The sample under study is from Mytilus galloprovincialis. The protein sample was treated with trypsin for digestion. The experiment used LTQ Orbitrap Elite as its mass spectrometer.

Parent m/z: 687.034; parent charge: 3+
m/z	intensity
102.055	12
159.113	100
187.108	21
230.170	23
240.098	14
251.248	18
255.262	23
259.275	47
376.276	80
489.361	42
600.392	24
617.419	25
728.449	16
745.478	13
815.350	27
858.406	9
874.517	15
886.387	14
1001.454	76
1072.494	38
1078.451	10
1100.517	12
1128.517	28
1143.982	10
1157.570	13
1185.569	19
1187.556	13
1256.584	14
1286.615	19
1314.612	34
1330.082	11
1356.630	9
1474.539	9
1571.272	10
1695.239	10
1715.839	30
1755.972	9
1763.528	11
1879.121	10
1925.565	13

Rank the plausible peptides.
SVADDERIDALEQQLK(+229.16) - almost certain

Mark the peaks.
a2 159.11, y1 376.28, b9 1001.45, y2 489.36, b10 1072.49, b12 1314.61, y3 617.42, y3-NH3 600.39, tag ion 230.17, b2 187.11, b11 1185.57, a12 1286.62, y4-NH3 728.45, y5 874.52, y4 745.48, E immonium 102.06